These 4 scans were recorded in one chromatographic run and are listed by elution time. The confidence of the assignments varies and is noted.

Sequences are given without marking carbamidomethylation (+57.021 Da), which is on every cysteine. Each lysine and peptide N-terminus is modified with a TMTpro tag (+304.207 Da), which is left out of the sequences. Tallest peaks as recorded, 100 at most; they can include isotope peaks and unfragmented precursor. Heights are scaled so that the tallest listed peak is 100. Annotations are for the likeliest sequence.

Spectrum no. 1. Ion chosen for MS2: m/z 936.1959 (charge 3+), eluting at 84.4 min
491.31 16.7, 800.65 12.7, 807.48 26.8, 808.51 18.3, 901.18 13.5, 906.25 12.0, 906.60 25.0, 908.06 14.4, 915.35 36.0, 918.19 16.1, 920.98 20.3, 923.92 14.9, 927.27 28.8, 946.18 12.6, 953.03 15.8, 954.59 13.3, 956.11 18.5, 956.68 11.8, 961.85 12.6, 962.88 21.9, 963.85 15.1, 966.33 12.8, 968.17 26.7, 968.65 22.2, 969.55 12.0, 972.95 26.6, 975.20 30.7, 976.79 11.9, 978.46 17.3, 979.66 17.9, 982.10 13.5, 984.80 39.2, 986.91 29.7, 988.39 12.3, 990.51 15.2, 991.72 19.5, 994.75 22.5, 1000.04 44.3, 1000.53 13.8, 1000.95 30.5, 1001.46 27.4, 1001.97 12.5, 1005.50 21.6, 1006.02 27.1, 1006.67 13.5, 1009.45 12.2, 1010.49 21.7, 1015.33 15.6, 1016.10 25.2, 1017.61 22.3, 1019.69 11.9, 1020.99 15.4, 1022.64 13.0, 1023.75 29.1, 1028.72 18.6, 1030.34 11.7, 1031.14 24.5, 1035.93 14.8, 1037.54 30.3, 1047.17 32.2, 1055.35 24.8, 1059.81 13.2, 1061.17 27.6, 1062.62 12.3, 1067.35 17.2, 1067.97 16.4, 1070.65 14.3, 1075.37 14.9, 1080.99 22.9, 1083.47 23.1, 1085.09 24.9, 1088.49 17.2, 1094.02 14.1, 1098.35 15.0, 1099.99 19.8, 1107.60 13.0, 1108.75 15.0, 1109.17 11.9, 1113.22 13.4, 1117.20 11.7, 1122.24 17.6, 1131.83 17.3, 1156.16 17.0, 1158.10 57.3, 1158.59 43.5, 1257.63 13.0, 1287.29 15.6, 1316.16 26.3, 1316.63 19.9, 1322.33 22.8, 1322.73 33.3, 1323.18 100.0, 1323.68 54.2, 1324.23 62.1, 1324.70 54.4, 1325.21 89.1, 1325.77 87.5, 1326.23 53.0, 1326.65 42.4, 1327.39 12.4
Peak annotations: y14²⁺ = 1000.04, y15²⁺ +A = 1035.93, y17²⁺ +GS = 1107.60, y18²⁺ +T = 1158.10, b1 +W = 491.31, b5 = 807.48, b7 +PI = 1017.61
Proposed peptides:
- WTGSAPILQQYYSTKQAVR isolated at M+1 [less likely, 25%]
- anything else [more likely than not, 75%]

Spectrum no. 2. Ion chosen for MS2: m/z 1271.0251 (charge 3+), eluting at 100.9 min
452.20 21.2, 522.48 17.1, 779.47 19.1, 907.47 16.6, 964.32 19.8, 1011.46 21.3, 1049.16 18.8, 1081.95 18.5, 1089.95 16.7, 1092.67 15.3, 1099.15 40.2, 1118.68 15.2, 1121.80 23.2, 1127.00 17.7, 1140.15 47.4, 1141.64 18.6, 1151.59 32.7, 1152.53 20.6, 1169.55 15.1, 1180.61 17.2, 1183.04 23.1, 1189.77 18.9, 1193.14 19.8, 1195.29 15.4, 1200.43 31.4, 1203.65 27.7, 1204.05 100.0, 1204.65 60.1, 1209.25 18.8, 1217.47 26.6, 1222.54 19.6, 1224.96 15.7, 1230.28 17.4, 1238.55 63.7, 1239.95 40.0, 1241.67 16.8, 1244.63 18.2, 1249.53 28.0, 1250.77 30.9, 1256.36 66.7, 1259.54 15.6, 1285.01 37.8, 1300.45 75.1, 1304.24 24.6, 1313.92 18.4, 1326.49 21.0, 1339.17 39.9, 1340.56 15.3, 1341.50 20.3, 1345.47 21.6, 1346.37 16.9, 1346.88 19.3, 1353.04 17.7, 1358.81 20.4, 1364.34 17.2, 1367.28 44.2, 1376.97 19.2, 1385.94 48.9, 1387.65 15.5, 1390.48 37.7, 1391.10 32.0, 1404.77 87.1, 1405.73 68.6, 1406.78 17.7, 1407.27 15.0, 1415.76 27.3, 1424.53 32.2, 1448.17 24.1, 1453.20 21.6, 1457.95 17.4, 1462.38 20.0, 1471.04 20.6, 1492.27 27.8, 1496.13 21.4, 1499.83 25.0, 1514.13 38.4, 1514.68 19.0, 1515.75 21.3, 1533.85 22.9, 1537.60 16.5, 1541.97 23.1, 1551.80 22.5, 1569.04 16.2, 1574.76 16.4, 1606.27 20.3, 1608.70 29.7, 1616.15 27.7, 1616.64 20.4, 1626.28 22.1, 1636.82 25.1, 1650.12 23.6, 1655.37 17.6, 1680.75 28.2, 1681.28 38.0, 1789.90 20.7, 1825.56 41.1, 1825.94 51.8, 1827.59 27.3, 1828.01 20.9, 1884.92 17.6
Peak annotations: y4 = 779.47, y5 +Q = 907.47, y7 +TI = 1121.80, y8 +E = 1250.77, y10 +PG = 1404.77, y14 = 1789.90, y15²⁺ +H = 964.32, y24²⁺ = 1415.76, y28²⁺ = 1636.82, b1 +F = 452.20, b8 = 1151.59, b9 +S = 1238.55, b15 = 1884.92, b16²⁺ +H = 1011.46, b19²⁺ +GTV = 1140.15, b20²⁺ +Q = 1204.05, b25²⁺ = 1453.20, b29²⁺ = 1681.28, b20-H2O²⁺ = 1195.29, y26²⁺ or y11-NH3 = 1515.75, b8 iso1 = 1152.53, y10 iso1 = 1405.73
Proposed peptides:
- FSLESLGISSLQ[+0.9840]TSEHGTVQPGETIQSQIK [about even, 45%]
- FSLESLGISSLQTSEHGTVQPGETIQSQIK isolated at M+1 [less likely, 25%]
- FSLESLGISSLQTSEHGTVQ[+0.9840]PGETIQSQIK [less likely, 10%]
- anything else [less likely, 20%]

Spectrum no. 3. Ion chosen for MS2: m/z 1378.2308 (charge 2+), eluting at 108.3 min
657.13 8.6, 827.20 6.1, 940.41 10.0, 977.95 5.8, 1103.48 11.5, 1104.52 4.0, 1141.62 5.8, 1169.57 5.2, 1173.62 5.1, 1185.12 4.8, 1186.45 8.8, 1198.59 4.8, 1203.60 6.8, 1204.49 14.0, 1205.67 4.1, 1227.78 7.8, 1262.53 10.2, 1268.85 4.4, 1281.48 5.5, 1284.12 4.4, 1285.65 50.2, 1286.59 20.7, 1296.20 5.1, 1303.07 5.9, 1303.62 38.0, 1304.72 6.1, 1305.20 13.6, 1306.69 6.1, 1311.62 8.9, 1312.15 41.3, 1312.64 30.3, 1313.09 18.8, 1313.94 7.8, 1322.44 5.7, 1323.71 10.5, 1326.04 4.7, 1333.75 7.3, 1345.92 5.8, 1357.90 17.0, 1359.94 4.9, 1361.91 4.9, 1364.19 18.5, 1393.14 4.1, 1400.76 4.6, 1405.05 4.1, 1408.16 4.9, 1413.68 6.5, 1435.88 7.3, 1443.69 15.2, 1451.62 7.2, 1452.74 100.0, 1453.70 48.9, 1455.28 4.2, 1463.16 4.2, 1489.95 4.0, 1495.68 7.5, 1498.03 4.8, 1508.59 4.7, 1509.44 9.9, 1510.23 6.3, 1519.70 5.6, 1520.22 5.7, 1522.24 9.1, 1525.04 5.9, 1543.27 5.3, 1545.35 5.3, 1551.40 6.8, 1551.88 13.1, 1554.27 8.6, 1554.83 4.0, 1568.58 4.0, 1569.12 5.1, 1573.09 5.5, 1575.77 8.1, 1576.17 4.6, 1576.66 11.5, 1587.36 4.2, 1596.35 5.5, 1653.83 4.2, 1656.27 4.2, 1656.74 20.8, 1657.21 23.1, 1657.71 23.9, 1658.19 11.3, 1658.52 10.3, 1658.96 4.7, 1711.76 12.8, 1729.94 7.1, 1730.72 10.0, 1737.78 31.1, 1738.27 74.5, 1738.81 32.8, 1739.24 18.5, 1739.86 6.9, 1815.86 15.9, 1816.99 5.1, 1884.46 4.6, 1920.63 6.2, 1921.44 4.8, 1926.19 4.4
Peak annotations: y8 = 1169.57, y10 +PW = 1452.74, y11 +V = 1551.88, y13 +YT = 1815.86, b5 = 940.41, b6 +Y = 1103.48, b7 +T = 1204.49, b8 +V = 1303.62, b9 +P = 1400.76, b7-H2O = 1186.45, b8-H2O = 1285.65, b6 iso1 = 1104.52, b7 iso1 = 1205.67, b8 iso1 = 1304.72, y10 iso1 = 1453.70, y13 iso1 = 1816.99
Proposed peptides:
- CSFQIYTVPWQGTMTLSK [more likely than not, 80%]
- anything else [less likely, 20%]

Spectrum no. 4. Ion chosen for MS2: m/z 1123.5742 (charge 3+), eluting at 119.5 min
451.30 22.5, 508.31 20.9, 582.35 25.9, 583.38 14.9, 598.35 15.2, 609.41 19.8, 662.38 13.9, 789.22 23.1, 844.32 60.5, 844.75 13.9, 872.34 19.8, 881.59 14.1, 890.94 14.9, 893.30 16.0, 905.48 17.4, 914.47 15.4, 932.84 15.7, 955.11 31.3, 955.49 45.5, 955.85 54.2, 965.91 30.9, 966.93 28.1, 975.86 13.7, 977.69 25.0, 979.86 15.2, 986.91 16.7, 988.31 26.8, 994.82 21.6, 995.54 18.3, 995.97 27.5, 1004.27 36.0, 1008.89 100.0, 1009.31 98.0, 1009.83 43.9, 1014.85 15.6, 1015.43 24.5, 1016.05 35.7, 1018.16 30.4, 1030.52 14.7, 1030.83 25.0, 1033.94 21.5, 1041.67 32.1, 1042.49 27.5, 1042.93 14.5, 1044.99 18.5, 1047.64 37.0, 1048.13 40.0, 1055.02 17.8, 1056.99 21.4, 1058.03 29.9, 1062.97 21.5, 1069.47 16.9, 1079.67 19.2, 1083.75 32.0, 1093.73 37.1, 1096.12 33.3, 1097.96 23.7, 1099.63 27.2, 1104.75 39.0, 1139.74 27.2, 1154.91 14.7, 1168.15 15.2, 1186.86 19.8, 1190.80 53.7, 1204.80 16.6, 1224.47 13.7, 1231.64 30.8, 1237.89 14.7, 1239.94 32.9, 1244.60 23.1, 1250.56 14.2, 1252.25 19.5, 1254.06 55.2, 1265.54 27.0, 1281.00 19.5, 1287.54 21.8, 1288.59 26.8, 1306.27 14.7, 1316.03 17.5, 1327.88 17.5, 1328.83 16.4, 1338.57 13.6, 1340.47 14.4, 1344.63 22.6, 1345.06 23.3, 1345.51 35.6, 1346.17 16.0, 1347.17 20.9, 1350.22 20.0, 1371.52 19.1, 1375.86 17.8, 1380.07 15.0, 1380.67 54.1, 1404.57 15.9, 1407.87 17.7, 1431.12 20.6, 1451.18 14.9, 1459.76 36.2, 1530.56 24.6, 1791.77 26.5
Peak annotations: y1 +K = 451.30, y2 +G = 508.31, y3 +T = 609.41, y7 = 977.69, y23²⁺ = 1347.17, b13²⁺ = 881.59, b16²⁺ +TGA = 995.97, b23²⁺ = 1344.63, b24²⁺ +A = 1380.07, y4-H2O = 662.38
Proposed peptides:
- NQGACGSCWTFSTTGALESAIAIATGK isolated at M+1 [about even, 50%]
- N[+0.9840]QGACGSCWTFSTTGALESAIAIATGK [less likely, 25%]
- anything else [less likely, 25%]
A deamidated peptide is hard to tell from a heavier isotope of the unmodified one.

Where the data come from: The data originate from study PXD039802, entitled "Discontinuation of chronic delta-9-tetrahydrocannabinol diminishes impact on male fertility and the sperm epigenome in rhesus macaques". The sample material stems from Macaca mulatta. Adult male rhesus macaques consumed daily THC edibles with stepwise dose increases, then stopped THC; each animal served as its own control. Seminal fluid was sampled before THC, at moderate and heavy THC doses, and after discontinuation, and compared by TMT quantitative proteomics. Recorded for this sample: run type: fraction series; material: seminal fluid; mixed conditions: pre-THC, moderate THC, heavy THC and post-discontinuation samples plus pooled reference. Enzyme: trypsin. Instrument = Orbitrap Fusion. Fragments were measured at unit resolution, so match them within 0.5 m/z.